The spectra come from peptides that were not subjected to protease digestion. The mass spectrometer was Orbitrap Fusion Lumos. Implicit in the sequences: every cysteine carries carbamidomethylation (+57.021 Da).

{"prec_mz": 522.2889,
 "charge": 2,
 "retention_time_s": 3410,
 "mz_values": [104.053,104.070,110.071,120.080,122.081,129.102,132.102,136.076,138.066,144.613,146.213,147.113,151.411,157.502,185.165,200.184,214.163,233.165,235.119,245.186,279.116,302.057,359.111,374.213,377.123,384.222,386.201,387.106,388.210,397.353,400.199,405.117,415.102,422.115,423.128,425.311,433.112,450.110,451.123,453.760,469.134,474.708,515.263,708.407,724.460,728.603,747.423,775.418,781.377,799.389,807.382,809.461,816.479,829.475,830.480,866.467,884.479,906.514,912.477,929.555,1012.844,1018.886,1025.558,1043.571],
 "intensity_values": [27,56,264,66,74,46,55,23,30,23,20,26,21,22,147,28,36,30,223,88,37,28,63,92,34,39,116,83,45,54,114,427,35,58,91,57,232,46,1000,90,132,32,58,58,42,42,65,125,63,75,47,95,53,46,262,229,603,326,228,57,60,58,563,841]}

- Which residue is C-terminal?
  Leucine or isoleucine, i.e. L/I.

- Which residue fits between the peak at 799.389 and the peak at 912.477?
  The residue mass of leucine or isoleucine (L/I) is 113.084, which matches the gap of 113.088.

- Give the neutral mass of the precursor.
  In daltons, 1042.563, from (m/z − 1.00728) × 2.

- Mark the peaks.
  104.053 is Imm-M; 110.071 is Imm-H; 120.080 is Imm-F; 132.102 is y1; 235.119 is b2; 245.186 is y2; 384.222 is internal-PTGK; 400.199 is b7++; 453.760 is y8++; 515.263 is internal-PTGKM; 708.407 is y6; 781.377 is b7-H2O; 799.389 is b7; 809.461 is y7; 884.479 is a8; 906.514 is y8; 912.477 is b8; 1043.571 is parent

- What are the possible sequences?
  {"HPTGKMFIL": "near certain, 98%"}

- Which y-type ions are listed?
  y1, y2, y6, y7 and y8.